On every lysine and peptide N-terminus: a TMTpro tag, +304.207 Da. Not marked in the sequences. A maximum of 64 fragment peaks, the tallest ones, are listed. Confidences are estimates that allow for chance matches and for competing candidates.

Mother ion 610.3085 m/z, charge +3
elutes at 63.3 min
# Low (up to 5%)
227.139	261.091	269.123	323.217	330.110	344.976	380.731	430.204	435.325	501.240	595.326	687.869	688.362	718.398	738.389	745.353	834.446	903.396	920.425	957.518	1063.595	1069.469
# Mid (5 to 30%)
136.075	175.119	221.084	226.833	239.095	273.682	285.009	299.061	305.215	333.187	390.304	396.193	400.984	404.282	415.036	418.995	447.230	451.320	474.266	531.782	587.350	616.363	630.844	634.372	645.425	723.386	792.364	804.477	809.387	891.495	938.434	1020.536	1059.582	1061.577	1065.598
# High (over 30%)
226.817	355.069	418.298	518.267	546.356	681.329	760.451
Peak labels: 760.451 is b4; 546.356 is b2; 418.298 is b1; 518.267 is y5; 681.329 is y6; 809.387 is y7; 175.119 is y1; 447.230 is y4; 645.425 is b3; 136.075 is immonium Y; 891.495 is b5; 305.215 is whole tag; 1020.536 is b6; 938.434 is y8; 396.193 is y7-H2O 2+; 792.364 is y7-NH3; 390.304 is a1; 333.187 is y3; 430.204 is y4-NH3; 1069.469 is y9; 920.425 is y8-H2O; 261.091 is int(ME); 501.240 is y5-NH3
Potential peptides:
* IQVDMEQYANTGR (99%)
Elemental formula: C71[13C]7H126N20[15N]2O26S
Monoisotopic mass: 1827.9110 Da
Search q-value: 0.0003
From protein: Peptidase C1A papain C-terminal domain-containing protein (Bd3247, Q6MIB8)
Location: 88-100
Protein's organism: Bdellovibrio bacteriovorus
Observed mass: 1827.904 Da
Looks chimeric with: TIDLGLER/2 at m/z 610.86, with 474.266 is y4; 587.350 is y5; 634.372 is b3; 804.477 is b5

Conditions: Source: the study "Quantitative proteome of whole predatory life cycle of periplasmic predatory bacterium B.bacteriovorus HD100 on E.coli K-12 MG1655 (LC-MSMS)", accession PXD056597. Sample source (organism): Bdellovibrio bacteriovorus HD100. enzyme=trypsin. Recorded on Orbitrap Fusion Lumos.